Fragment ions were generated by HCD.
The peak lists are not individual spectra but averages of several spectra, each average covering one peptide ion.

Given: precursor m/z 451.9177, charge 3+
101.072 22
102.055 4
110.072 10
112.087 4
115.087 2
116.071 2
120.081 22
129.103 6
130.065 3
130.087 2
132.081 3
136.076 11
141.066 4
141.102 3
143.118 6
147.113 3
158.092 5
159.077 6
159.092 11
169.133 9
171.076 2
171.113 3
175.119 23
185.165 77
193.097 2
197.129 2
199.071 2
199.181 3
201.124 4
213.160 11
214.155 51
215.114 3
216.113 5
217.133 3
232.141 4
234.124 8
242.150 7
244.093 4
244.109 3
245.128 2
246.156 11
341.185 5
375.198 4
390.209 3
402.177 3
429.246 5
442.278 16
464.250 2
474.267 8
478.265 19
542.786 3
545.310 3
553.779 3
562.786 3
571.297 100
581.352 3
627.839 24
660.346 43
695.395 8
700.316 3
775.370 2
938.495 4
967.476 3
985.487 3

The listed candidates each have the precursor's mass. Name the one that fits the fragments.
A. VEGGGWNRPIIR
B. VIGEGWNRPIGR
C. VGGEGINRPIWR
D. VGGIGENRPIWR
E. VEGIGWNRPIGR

VIGEGWNRPIGR, candidate B. A count of matched b and y ions gives 3 for A, 8 for B, 3 for C, 3 for D and 5 for E.

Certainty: 0.99
Marked peaks: 175.119 y1 +R | 232.141 y2 +G | 442.278 y4 +PI | 478.265 y8 2+ | 542.786 y9 2+ +E | 571.297 y10 2+ +G | 627.839 y11 2+ +I | 213.160 b2 +VI | 158.092 y1-NH3 | 215.114 y2-NH3 | 581.352 y5-NH3 | 695.395 y6-NH3 | 938.495 y8-NH3 | 562.786 y10-NH3 2+ | 185.165 a2 | 143.118 internal IG-CO | 171.113 internal IG | 216.113 internal GW-CO | 244.093 internal GEG | 244.109 internal GW | 102.055 imm E | 112.087 imm R-NH3 | 159.092 imm W